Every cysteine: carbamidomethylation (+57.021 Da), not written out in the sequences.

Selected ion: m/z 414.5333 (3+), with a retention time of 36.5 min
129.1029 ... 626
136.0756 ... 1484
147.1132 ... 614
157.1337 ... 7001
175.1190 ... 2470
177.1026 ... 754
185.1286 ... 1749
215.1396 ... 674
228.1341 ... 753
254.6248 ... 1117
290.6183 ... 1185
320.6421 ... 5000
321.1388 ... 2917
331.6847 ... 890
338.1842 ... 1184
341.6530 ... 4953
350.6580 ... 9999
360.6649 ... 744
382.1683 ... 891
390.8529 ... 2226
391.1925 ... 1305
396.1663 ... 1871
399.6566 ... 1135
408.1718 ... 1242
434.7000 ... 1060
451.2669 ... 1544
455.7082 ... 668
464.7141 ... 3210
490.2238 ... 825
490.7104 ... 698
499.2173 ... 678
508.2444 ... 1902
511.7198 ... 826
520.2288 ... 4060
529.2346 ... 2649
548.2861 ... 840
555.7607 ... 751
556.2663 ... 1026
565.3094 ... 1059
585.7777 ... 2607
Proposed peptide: ALELDPNLYR + a calcium ion in place of two protons (+37.947 Da) (site open) (confidence 90%)
Observed mass: 1240.578 Da
Assignments: 157.1337 a2, 520.2288 y8-H2O++, 464.7141 y7++, 529.2346 y8++, 585.7777 y9++, 175.1190 y1, 390.8529 y9+++, 185.1286 b2, 451.2669 y3, 136.0756 Imm-Y, 408.1718 y6++, 338.1842 y2, 399.6566 y6-NH3++, 565.3094 y4, 331.6847 y5++, 548.2861 y4-NH3, 228.1341 int(NL), 455.7082 y7-H2O++

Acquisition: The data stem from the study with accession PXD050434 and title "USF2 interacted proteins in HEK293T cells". The origin of the sample is Homo sapiens. Conditions of this sample: strain: HEK293T; material: cells; genotype: overexpression of GFP-USF2; treatment: GFP-Trap pull-down (bait GFP-USF2); extract: GFP-Trap eluate. Digestion was done with trypsin. Instrument: Orbitrap Exploris 240 (fragmentation by HCD).